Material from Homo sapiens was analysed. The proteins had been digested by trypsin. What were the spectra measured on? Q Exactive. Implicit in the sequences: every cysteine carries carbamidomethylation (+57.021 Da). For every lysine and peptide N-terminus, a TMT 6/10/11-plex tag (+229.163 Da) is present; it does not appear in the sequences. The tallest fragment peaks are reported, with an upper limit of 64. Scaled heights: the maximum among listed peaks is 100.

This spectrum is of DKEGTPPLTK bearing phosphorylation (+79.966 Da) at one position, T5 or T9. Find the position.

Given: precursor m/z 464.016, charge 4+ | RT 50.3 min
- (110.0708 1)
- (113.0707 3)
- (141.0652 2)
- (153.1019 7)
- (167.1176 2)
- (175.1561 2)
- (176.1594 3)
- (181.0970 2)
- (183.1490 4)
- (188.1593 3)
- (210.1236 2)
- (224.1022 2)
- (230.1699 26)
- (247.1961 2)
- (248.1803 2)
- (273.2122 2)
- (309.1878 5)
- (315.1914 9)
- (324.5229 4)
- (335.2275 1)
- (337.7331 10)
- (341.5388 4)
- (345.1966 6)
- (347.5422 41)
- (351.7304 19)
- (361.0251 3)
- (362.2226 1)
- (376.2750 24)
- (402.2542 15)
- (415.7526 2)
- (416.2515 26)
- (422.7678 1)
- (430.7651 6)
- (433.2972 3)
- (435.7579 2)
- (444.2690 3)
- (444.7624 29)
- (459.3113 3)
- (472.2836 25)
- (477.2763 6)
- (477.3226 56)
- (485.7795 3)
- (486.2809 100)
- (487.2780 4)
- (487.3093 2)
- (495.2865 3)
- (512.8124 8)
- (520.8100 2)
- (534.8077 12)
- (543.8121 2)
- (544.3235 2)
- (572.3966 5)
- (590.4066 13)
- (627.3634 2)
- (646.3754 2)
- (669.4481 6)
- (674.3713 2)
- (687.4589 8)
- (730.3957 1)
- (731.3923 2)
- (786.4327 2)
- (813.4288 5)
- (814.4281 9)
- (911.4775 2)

Looking at y2 at 477.3226, y3 at 590.4066 and y4 at 687.4589, the match is with T5, not with T9. The site turns out to be T5: DKEGT[+79.9663]PPLTK.

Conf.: 99%
Matched peaks: 230.1699 is intact tag; 335.2275 is y4-H2O(2+); 345.1966 is b1; 351.7304 is b2(2+); 376.2750 is y1; 416.2515 is b3(2+); 435.7579 is b4-H2O(2+); 444.7624 is b4(2+); 459.3113 is y2-H2O; 477.3226 is y2; 486.2809 is b5-H3PO4(2+); 487.3093 is internal KE; 534.8077 is b6-H3PO4(2+); 572.3966 is y3-H2O; 590.4066 is y3; 669.4481 is y4-H2O; 687.4589 is y4